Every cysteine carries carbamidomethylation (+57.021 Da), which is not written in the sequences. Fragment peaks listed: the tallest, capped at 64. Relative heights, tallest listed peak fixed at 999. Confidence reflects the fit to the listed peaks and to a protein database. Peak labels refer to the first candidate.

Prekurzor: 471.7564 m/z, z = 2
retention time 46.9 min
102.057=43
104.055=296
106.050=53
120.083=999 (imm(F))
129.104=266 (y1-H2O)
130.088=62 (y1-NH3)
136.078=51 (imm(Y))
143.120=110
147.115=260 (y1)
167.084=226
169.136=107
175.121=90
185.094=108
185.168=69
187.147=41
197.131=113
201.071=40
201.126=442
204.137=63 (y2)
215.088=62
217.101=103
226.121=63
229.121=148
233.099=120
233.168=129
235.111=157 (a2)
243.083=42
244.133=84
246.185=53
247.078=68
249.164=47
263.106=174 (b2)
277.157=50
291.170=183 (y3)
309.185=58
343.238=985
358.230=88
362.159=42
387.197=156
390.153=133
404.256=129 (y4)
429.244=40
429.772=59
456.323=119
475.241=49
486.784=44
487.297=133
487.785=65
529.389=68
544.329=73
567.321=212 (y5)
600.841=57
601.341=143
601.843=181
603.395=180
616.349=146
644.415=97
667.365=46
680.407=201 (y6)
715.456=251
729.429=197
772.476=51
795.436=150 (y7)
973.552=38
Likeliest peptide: FDIYLSGK [very strong]
PTMs: none
Cleavages seen: 7 of 7
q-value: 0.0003
From protein: LURP-one-related family protein (RAK27_02855, A0AAW9JVC4)
Protein's organism: Carnobacterium maltaromaticum

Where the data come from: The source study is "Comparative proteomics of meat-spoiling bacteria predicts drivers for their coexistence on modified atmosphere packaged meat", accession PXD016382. Experimental condition: material: bacterial cells; medium: meat simulation medium; time: exponential growth phase. The peptides come from proteins digested with trypsin. Recorded with HCD fragmentation (instrument: Q Exactive HF-X).